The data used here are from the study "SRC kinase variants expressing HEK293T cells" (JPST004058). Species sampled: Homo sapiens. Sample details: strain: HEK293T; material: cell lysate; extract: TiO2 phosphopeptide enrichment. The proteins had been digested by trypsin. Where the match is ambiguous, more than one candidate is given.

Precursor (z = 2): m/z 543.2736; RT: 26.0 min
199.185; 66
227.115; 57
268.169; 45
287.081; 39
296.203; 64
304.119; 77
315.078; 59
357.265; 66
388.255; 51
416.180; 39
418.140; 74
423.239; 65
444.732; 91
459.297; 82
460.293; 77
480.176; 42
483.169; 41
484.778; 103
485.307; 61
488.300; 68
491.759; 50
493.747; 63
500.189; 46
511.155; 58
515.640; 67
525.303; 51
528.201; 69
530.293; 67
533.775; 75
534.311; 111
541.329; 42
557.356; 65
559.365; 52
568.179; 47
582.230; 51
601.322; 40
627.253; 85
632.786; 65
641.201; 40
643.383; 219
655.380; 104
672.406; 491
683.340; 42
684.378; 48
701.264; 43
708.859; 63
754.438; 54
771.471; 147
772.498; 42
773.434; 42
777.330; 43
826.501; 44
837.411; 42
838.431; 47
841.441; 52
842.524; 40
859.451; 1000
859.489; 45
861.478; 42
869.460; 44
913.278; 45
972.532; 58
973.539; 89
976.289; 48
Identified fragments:
- y3 +LQK, 388.255
- y4 +A, 459.297
- y6 +NV, 672.406
- y7 +V, 771.471
- y8 +A, 842.524
- b2 +Y(+79.97)A, 315.078
- b5 +VNV, 627.253
- y5-NH3, 541.329
- y6-NH3, 655.380
- y7-NH3, 754.438
- b4-NH3, 511.155
- a2, 287.081
First choice: Y(+79.97)AVNVALQK
Assignment confidence: firm, 99%
Mods: phosphorylation on Y1
Calculated monoisotopic mass: 1084.5318 Da
Precursor mass error: +0.8 ppm
Explained intensity: 23%
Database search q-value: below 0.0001
Protein's organism: Homo sapiens
Stretches of unproven order: N4-V5, L7-K9